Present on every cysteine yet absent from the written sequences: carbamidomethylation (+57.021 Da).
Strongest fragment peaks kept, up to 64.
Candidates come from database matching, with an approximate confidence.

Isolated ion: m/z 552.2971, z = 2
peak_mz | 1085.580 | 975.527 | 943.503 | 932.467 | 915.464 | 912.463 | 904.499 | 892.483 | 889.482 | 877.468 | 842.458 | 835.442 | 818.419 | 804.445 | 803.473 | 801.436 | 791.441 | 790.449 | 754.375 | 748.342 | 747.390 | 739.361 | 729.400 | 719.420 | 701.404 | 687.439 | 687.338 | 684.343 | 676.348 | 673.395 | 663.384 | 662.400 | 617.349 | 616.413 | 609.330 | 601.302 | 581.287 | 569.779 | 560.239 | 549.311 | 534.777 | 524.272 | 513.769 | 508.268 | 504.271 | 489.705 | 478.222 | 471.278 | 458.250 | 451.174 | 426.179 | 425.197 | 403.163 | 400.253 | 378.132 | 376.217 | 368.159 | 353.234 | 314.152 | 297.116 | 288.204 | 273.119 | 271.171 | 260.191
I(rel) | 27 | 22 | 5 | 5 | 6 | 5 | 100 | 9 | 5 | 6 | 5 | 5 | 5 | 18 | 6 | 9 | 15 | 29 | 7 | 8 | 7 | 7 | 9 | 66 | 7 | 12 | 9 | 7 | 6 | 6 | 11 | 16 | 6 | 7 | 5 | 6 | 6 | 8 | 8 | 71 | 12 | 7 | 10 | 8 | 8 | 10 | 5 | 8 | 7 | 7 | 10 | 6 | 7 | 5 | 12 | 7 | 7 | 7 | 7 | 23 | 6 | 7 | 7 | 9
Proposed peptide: QANAGLFNLR
Est. probability: 99%
Close rivals: n/a
Modified residues: none
Monoisotopic mass: 1102.5883 Da
Precursor mass error: -7.9 ppm
Bonds covered: 7 of 9
Source protein: Thimet oligopeptidase (Thop1, Q8C1A5)
Organism: Mus musculus
Order taken from the database: F7-N8, L9-R10
Annotated peaks:
y2 +LR 288.204
y4 +FN 549.311
y5 +L 662.400
y6 +G 719.420
y7 +A 790.449
y8 +N 904.499
y9 +A 975.527
b3-NH3 297.116
b4-NH3 368.159
b7-H2O 684.343
b9-NH3 912.463

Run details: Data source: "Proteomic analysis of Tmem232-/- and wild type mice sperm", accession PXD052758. This one is from Mus musculus. Recorded for this sample: material: sperm from caudal epididymis; time: 8 weeks old; multiplexed genotypes: Tmem232 knockout and wild type. Digestion protease: trypsin. Recorded on timsTOF Pro. Where isotope peaks gave a fragment's charge, it was converted to its singly charged m/z.